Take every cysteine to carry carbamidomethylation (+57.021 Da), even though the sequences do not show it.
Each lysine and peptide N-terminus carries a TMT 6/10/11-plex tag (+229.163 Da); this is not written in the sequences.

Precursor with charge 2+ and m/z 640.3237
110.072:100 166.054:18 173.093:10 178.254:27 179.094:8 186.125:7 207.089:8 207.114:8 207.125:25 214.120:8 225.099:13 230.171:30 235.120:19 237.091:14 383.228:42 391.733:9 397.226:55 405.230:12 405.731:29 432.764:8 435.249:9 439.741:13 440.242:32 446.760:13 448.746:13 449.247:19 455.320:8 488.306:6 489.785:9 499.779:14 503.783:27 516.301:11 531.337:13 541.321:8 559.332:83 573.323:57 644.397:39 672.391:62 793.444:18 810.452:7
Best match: TGGAGVHSFAM(+15.99) - 99%
Modified residues: oxidation on M11
Chemical formula: C52[13C]4H87N14[15N]O17S
Monoisotopic mass: 1278.6230 Da
Explained intensity: 42%
Bonds covered: 7 of 10
Precursor neutral mass: 1278.633 Da
Assigned peaks:
110.072 100 immonium H
166.054 18 y1+
173.093 10 y2-CH4SO+
178.254 27 n/a
179.094 8 n/a
186.125 7 n/a
207.089 8 n/a
207.114 8 n/a
207.125 25 n/a
214.120 8 n/a
225.099 13 n/a
230.171 30 cleaved tag
235.120 19 n/a
237.091 14 y2+
383.228 42 n/a
391.733 9 n/a
397.226 55 n/a
405.230 12 b7++
405.731 29 n/a
432.764 8 n/a
435.249 9 n/a
439.741 13 b8-H2O++
440.242 32 n/a
446.760 13 n/a
448.746 13 b8++
449.247 19 n/a
455.320 8 n/a
488.306 6 a4+
489.785 9 n/a
499.779 14 n/a
503.783 27 n/a
516.301 11 b4+
531.337 13 n/a
541.321 8 n/a
559.332 83 n/a
573.323 57 b5+
644.397 39 a6+
672.391 62 b6+
793.444 18 n/a
810.452 7 n/a

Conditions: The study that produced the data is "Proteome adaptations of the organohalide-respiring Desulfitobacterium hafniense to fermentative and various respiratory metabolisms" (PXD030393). The material is from Desulfitobacterium hafniense DCB-2. Experimental condition: strain: DCB-2; material: cells; extract: OFF-Gel peptide fraction; fraction: 09. Digestion was done with trypsin. Which instrument and fragmentation? Orbitrap Fusion Lumos and HCD.